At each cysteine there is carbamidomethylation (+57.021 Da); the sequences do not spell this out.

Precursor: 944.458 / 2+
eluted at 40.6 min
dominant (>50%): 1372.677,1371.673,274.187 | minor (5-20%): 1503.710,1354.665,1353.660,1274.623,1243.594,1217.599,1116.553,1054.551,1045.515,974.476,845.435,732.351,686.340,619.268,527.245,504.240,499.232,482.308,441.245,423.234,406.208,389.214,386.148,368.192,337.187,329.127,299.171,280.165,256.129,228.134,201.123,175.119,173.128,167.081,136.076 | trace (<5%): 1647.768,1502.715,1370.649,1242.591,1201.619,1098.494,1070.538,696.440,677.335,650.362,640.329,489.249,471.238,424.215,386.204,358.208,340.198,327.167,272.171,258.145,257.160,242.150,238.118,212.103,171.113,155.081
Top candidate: AGLGSMPGTAAEILDDDVR
Posterior probability: 99%
PTMs: none
Theoretical neutral mass: 1886.9044 Da
Share of listed intensity explained: 74%
Bonds covered: 16 of 18
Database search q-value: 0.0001
Order not shown by the fragments: A1-L3
Interpreted peaks:
1372.68: y13 M+1
1371.67: y13
274.19: y2
504.24: y4
175.12: y1
499.23: b6-H2O
1045.52: y9
389.21: y3
1116.55: y10
686.34: y13^2
732.35: y6
845.44: y7
1274.62: y12
974.48: y8
368.19: b5-H2O
527.25: int. PGTAAE
256.13: int. PGT
1503.71: y14 M+1
1354.67: y13-H2O M+1
1353.66: y13-H2O
1217.60: y11
228.13: int. GLG
619.27: y5
299.17: b4
1502.72: y14
386.20: b5
327.17: int. PGTA
171.11: int. GL
238.12: int. PGT-H2O
358.21: a5
677.34: y13-H2O^2
242.15: b3
155.08: int. PG
258.15: int. LGS
257.16: y2-NH3

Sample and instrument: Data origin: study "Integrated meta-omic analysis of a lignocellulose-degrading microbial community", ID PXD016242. The digest was prepared with trypsin. Fragmentation: HCD; instrument: Q Exactive.